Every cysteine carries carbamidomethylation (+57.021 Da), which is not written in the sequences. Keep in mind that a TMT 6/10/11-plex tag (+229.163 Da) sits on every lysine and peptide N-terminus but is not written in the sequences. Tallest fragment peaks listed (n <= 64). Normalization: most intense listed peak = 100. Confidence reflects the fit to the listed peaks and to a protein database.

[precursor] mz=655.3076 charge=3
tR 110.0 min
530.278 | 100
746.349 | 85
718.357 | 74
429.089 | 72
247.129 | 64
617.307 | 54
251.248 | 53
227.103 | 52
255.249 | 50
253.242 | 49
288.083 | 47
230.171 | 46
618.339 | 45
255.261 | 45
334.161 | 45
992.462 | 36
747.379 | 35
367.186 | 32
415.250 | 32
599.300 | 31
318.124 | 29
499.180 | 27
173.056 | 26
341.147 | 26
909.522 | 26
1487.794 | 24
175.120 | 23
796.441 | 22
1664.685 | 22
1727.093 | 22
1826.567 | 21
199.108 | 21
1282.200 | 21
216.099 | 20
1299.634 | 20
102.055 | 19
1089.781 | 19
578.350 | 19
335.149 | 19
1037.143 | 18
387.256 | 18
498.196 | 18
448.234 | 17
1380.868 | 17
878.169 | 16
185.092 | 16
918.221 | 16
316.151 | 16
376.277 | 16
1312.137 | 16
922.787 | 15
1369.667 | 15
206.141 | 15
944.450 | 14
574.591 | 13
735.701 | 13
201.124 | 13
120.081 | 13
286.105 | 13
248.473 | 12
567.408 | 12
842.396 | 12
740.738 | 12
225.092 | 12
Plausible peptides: {"GGADSEPENMEGILCR": "99%"}
Formula: C76[13C]4H131N22[15N]O30S2
Calculated monoisotopic mass: 1962.8978 Da
Mass error: +1.6 ppm
Bond coverage: 10 of 15
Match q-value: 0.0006
Protein: Spectrin beta chain (A0A3Q2GIH4)
Position in protein: 2029-2044
Neutral mass: 1962.901 Da
Order not shown by the fragments: G1-A3, P7-E8, N9-M10, G12-I13
Peak identities:
m/z 175.120: y1+
m/z 335.149: y2+
m/z 448.234: y3+
m/z 618.339: y5+
m/z 747.379: y6+
m/z 992.462: y8+
m/z 415.250: b3+
m/z 530.278: b4+
m/z 617.307: b5+
m/z 746.349: b6+
m/z 318.124: y2-NH3+
m/z 599.300: b5-H2O+
m/z 387.256: a3+
m/z 718.357: a6+
m/z 341.147: int(PEN)
m/z 102.055: Imm-E
m/z 230.171: tag ion

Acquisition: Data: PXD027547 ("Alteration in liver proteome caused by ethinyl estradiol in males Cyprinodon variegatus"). Species: Cyprinodon variegatus. The study asks how the synthetic estrogen ethinyl estradiol changes the liver proteome of adult male sheepshead minnow. Fish were exposed to 100 ng/L ethinyl estradiol or a DMSO solvent control for 7 days. Five pools per treatment, each of three fish, were labelled in one TMT10-plex set and split into 8 fractions. The digesting enzyme was trypsin. Instrument = LTQ Orbitrap Elite.